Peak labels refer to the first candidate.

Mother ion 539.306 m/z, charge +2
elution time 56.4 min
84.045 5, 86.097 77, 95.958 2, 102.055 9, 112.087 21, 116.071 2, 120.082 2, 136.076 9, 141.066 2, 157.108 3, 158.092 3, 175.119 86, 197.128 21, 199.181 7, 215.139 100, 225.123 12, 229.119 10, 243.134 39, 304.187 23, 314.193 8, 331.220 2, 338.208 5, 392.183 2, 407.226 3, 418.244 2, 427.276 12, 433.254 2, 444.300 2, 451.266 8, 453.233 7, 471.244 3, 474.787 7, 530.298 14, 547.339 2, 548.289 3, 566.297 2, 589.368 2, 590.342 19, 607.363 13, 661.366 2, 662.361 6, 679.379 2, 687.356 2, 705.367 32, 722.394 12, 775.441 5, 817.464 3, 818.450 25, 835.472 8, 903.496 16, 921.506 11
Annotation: 175.119 [y1 +R], 331.220 [y2 +R], 444.300 [y3 +L], 607.363 [y4 +Y], 304.187 [y4++], 722.394 [y5 +D], 835.472 [y6 +L], 418.244 [y6++], 474.787 [y7++ +L], 243.134 [b2 +EL], 471.244 [b4 +LD], 903.496 [b7 +YLR], 157.108 [y1-H2O], 158.092 [y1-NH3], 314.193 [y2-NH3], 427.276 [y3-NH3], 590.342 [y4-NH3], 705.367 [y5-NH3], 817.464 [y6-H2O], 818.450 [y6-NH3], 225.123 [b2-H2O], 338.208 [b3-H2O], 453.233 [b4-H2O], 102.055 [a1], 215.139 [a2], 530.298 [parent-H2O++], 229.119 [int LD], 392.183 [int LDY], 433.254 [int YLR], 84.045 [immonium E-H2O], 86.097 [immonium L/I], 112.087 [immonium R-NH3], 136.076 [immonium Y]
Sequence: ELLDYLRR
Assignment confidence: confident
Competing matches: none close
Modifications: none
Formula: C48H80N14O14
Bonds covered: 7 of 7
Neutral mass: 1076.597 Da
Stretches of unproven order: none

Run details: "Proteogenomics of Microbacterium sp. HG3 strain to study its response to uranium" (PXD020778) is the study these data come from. The sample was obtained from Microbacterium sp. Recorded for this sample: strain: HG3. Enzymatic digestion was performed using trypsin. The instrument used was Q Exactive HF.